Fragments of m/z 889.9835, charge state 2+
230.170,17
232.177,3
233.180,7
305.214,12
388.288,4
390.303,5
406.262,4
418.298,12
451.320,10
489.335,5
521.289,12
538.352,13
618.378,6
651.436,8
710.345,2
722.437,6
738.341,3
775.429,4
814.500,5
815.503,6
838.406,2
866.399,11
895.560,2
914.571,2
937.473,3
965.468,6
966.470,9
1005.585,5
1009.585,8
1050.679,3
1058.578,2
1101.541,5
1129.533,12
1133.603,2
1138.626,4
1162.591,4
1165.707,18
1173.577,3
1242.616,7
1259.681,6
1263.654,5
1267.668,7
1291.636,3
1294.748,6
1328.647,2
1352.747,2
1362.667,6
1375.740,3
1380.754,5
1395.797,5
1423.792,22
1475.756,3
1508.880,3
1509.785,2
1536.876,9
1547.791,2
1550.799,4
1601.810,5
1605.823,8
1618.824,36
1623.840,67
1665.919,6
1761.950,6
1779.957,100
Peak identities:
451.320 y1 +K(+304.21)
538.352 y2 +S
651.436 y3 +L
814.500 y4 +Y
406.262 b1 +(+304.21)-T
521.289 b2 +D
738.341 b4 +GC(+57.02)
866.399 b5 +Q
965.468 b6 +V
1328.647 b9 +YLS
895.560 y5-H2O
710.345 a4
838.406 a5
937.473 a6
305.214 intact tag
Call: (+304.21)-TDGC(+57.02)QVYLSK(+304.21), probability 90%
Mods: a TMTpro tag on the N-terminus, carbamidomethylation on C4 and a TMTpro tag on K10
Error: -0.3 ppm
Intensity explained: 17%
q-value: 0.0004
From protein: Adenylyl cyclase-associated protein (CAP1, A0A9F2QYB0)
Measured neutral mass: 1777.952 Da
Stretches of unproven order: G3-C4

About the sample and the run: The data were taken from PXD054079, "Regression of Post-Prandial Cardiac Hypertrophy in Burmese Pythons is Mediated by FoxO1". Organism of origin: Python bivittatus. The sample was digested using trypsin. The mass spectrometer was Q Exactive HF-X. Multiply charged fragments may be listed at their singly charged m/z, since the data were charge-deconvoluted.